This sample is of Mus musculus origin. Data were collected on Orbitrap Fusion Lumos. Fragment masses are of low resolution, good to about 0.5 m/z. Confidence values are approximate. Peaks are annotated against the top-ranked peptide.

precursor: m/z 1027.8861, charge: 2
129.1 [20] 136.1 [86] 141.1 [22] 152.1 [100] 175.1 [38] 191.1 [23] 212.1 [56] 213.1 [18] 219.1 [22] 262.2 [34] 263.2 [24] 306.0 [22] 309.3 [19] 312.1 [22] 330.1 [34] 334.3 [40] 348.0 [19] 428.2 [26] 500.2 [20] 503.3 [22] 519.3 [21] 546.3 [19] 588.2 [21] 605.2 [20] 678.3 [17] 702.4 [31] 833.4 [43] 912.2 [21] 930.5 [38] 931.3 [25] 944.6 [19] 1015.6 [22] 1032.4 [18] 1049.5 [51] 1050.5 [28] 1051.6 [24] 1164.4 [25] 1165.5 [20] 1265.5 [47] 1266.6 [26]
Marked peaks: y1 = 175.1, y2 = 262.2, y4 = 519.3, y5-H3PO4 = 588.2, y6-H3PO4 = 702.4, y7-H3PO4 = 833.4, y9-H3PO4 = 1049.5, y10-H3PO4 = 1164.4, y11-H3PO4 = 1265.5, b2-H2O = 141.1, b3-H2O = 212.1, y9-H3PO4 M+1 = 1050.5, y10-H3PO4 M+1 = 1165.5, y11-H3PO4 M+1 = 1266.6
Proposed peptide: GTAFDAETDSEMNS[Phospho]QESR
Est. probability: 95%
Mods: phosphorylation on S14 | Calculated mass: 2053.7572 Da | Error: +0.2 ppm | Backbone bonds with an ion: 3 of 17 | Neutral mass: 2053.758 Da